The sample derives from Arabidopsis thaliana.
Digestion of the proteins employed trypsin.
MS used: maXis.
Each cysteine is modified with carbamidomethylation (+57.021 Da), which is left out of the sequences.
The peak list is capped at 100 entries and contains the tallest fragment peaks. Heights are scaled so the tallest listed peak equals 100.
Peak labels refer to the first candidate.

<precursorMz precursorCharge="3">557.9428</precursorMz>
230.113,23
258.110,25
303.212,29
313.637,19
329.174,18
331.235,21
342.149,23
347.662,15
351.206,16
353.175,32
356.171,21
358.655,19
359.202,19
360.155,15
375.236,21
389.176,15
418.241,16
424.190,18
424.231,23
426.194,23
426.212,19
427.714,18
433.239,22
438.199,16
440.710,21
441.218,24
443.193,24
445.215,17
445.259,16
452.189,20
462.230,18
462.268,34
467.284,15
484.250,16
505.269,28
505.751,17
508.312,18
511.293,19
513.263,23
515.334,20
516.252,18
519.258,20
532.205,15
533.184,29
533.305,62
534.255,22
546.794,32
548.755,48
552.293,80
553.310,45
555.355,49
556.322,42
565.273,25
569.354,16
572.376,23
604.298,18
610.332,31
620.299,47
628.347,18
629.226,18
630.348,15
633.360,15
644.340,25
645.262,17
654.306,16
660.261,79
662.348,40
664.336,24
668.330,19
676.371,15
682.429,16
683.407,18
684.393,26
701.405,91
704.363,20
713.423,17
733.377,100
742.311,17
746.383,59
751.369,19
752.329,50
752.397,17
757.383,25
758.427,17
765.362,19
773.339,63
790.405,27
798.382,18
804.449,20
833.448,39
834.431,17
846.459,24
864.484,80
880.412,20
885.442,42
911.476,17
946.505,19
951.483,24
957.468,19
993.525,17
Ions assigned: 375.236: y3+ +SIR | 462.268: y4+ +S | 533.305: y5+ +A | 662.348: y6+ +E | 790.405: y7+ +Q | 452.189: b4+ | 565.273: b5+ +L | 664.336: b6+ +V | 751.369: b7+ +S | 644.340: y6-H2O+
Matches: {"HNAELVSMQEASSIR": "90%"}
Modifications: none
Elemental formula: C68H114N22O25S
Theoretical neutral mass: 1670.8046 Da
Matched intensity: 11%
Bonds covered: 9 of 14
Observed mass: 1670.807 Da
Stretches of unproven order: H1-E4, S13-R15